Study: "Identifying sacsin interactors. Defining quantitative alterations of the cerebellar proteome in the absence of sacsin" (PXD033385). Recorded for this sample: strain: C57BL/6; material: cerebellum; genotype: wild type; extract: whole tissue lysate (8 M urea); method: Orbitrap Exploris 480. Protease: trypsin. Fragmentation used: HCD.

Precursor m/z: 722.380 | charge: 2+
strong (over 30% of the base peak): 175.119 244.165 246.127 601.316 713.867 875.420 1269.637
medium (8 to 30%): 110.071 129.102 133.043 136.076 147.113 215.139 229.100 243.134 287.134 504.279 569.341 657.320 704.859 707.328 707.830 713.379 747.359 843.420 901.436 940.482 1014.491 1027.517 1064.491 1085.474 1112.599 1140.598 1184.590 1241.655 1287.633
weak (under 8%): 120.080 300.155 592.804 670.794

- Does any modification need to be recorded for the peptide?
  No reportable modification.

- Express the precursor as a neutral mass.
  1442.745 Da [(m/z − 1.00728) × 2].

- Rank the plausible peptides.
  IEGLRGANESLER (confidence 99%)

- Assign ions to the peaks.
  175.119 -> y_1, 504.279 -> y_4, 747.359 -> y_6, 875.420 -> y_8, 601.316 -> y_11++, 243.134 -> b_2, 300.155 -> b_3, 569.341 -> b_5, 940.482 -> b_9, 1027.517 -> b_10, 1140.598 -> b_11, 1269.637 -> b_12, 287.134 -> y_2-NH3, 1014.491 -> y_9-NH3, 1184.590 -> y_11-NH3, 592.804 -> y_11-NH3++, 657.320 -> y_12-NH3++, 215.139 -> a_2, 1112.599 -> a_11, 713.379 -> precursor-H2O++, 713.867 -> precursor-NH3++

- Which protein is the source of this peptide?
  Alpha-internexin (INA, Q16352, Homo sapiens), residues 326 to 338 (other genes whose proteins hold it: 1).

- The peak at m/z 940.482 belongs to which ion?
  m/z 940.482 is labelled b_9, which refers to the first 9 residues (IEGLRGANE), charge 1+.

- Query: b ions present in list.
  b2, b3, b5, b9, b10, b11 and b12.

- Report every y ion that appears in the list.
  y1, y4, y6, y8 and y11.